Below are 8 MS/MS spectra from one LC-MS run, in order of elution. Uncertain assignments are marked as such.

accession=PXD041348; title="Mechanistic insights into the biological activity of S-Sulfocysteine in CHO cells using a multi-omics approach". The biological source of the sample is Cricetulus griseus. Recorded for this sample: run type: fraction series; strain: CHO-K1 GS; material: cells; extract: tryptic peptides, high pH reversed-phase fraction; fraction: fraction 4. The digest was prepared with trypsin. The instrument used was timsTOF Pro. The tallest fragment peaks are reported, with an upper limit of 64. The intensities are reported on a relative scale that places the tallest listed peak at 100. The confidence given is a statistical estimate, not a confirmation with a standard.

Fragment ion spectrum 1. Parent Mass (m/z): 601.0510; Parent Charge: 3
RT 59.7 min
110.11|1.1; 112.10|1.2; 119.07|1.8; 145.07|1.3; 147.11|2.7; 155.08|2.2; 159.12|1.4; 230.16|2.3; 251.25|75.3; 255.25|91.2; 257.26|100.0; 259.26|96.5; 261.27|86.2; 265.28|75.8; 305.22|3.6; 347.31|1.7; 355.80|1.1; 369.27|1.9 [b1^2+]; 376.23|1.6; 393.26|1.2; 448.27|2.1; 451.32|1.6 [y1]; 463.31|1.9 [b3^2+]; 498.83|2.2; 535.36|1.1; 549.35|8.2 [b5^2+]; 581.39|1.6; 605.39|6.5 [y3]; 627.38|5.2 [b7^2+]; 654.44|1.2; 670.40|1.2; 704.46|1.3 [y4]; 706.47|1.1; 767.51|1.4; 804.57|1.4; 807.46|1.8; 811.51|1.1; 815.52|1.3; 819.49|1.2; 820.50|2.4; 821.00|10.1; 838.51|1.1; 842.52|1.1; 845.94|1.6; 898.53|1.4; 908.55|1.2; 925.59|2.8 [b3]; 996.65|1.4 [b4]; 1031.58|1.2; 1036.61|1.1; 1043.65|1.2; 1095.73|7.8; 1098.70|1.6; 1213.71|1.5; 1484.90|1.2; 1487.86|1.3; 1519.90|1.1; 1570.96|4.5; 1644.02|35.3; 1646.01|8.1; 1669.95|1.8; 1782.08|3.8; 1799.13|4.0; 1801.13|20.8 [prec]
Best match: [TMTpro]-K[TMTpro]TSATVGPK[TMTpro] (0.90)
Backbone bonds with an ion: 7 of 8
Organism: Cricetulus griseus
Residues the ladder does not order: T2-S3

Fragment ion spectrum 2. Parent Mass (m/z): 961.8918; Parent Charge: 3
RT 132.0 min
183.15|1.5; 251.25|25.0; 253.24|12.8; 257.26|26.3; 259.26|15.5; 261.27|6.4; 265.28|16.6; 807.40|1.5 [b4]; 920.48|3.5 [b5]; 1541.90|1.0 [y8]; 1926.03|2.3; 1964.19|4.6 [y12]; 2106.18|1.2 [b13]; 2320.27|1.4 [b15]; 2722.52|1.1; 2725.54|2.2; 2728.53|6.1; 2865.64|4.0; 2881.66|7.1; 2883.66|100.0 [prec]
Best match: [TMTpro]-VC[Carbamidomethyl]ENIPIVLC[Carbamidomethyl]GNK[TMTpro]VDIK[TMTpro] (0.90)
Backbone bonds with an ion: 5 of 16
Residues the ladder does not order: V1-N4, P6-L9, C10-K13, V14-D15, I16-K17

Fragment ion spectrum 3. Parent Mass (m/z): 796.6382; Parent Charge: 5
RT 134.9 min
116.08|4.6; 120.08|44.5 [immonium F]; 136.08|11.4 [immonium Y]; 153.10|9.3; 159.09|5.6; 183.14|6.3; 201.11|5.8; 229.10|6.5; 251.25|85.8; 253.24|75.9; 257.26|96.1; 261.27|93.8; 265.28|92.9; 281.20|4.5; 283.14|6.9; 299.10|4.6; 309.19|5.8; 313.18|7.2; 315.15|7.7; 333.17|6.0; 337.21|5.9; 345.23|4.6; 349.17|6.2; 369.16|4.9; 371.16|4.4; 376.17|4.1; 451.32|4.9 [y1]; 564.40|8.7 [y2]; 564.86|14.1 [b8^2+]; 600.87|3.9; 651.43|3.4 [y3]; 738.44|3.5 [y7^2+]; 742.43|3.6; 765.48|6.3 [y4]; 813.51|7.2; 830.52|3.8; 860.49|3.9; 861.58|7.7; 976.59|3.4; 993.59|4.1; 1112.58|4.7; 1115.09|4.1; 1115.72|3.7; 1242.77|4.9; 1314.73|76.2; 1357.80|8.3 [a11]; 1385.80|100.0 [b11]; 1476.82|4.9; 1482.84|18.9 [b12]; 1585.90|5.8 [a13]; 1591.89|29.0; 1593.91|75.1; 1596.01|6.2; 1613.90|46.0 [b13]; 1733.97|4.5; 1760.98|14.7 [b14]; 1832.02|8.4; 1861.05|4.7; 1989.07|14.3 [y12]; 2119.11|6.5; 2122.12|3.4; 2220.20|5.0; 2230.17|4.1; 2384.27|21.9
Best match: [TMTpro]-RVIISAPSADAPMFVMGVNQDK[TMTpro]YDNSLK[TMTpro] (0.90)
Backbone bonds with an ion: 11 of 27
Residues the ladder does not order: R1-S8, A9-A11, V15-M16, G17-D21, K22-D24

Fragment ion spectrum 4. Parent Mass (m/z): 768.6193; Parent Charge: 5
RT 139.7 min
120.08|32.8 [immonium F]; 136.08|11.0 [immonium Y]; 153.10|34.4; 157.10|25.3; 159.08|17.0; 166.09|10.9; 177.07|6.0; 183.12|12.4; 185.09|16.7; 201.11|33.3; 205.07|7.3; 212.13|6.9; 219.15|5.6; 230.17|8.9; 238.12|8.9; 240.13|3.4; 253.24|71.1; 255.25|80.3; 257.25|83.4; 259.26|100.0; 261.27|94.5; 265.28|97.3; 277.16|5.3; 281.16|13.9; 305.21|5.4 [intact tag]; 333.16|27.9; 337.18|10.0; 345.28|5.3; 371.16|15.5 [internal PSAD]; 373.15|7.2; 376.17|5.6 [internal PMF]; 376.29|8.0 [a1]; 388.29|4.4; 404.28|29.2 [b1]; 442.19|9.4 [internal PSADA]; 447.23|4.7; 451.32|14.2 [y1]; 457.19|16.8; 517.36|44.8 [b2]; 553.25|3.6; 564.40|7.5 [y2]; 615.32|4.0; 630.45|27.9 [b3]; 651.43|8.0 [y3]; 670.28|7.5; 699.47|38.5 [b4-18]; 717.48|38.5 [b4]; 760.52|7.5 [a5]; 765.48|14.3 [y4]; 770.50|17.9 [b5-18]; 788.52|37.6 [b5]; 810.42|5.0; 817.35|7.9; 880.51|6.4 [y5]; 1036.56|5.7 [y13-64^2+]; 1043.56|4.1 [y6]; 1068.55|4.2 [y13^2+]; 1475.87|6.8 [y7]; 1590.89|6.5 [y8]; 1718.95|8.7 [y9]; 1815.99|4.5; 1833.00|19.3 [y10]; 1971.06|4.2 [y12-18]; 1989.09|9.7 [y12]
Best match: [TMTpro]-VIISAPSADAPMFVM[Oxidation]GVNQDK[TMTpro]YDNSLK[TMTpro] (0.70); [TMTpro]-VIISAPSADAPM[Oxidation]FVMGVNQDK[TMTpro]YDNSLK[TMTpro] (0.25)
Positional isomers that this scan does not fully resolve.

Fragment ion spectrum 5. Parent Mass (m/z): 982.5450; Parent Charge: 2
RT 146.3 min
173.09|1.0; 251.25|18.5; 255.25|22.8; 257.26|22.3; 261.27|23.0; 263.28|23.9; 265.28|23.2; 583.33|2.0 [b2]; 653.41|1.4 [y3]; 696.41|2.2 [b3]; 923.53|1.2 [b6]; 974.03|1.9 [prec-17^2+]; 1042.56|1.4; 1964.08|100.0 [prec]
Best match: [TMTpro]-MFIGGLSWDTTK[TMTpro] (0.90)
Backbone bonds with an ion: 4 of 11
Residues the ladder does not order: M1-F2, G4-L6, S7-D9, T10-K12

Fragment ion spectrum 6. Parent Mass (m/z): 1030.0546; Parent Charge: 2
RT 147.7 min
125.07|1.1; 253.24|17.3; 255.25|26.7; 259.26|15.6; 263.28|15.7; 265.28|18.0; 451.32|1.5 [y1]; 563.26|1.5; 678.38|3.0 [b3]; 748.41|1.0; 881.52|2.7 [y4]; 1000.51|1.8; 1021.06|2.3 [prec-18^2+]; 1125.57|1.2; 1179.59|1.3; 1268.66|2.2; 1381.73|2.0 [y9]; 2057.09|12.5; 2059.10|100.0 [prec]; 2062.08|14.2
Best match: [TMTpro]-MLEPSANMPWFK[TMTpro] (0.80); none of these (0.20)

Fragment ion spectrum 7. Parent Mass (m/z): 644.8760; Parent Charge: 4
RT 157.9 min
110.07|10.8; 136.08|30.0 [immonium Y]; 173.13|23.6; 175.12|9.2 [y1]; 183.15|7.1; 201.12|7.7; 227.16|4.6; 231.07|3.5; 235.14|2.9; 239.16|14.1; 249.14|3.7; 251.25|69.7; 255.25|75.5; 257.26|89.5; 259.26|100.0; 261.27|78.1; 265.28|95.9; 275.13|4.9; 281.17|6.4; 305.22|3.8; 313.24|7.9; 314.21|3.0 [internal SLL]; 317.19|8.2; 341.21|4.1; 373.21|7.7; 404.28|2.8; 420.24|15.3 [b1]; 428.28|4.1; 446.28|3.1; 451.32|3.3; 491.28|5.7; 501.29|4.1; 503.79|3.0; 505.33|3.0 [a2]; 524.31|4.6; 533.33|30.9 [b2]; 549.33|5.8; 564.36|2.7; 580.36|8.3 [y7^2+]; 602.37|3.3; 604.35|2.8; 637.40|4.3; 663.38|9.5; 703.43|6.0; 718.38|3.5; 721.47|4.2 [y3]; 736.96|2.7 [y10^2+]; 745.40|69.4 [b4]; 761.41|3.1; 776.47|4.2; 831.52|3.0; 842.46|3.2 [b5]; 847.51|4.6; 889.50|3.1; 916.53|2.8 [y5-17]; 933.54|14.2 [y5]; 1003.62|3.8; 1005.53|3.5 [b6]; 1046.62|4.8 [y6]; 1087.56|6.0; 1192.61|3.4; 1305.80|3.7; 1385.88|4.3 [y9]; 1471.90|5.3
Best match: [TMTpro]-DLPDPYVSLLLLPDK[TMTpro]NR (0.99)
Backbone bonds with an ion: 12 of 16
Organism: Cricetulus griseus
Residues the ladder does not order: P3-D4, P13-D14, K15-N16

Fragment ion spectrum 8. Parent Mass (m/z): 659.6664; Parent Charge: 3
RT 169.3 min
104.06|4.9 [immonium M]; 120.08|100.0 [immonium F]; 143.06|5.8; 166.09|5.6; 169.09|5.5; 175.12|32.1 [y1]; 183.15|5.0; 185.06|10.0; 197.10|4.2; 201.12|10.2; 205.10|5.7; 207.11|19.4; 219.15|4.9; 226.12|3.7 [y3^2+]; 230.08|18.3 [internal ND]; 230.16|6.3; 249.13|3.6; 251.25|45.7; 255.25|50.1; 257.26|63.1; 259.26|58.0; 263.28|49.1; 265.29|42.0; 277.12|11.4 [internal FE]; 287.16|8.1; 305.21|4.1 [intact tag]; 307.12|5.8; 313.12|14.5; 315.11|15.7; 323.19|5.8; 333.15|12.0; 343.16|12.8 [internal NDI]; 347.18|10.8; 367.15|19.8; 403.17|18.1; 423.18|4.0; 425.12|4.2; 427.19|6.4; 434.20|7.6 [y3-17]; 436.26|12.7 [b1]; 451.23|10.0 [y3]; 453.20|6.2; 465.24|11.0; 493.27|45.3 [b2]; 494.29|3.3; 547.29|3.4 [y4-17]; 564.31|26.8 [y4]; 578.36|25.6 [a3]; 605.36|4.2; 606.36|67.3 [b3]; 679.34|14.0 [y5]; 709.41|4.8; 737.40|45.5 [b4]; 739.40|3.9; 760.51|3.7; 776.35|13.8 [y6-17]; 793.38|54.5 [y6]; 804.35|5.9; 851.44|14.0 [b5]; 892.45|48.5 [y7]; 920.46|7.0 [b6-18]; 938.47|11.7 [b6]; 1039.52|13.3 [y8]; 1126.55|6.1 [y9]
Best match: [TMTpro]-MGIMNSFVNDIFER (0.99)
Backbone bonds with an ion: 12 of 13
Residues the ladder does not order: F12-E13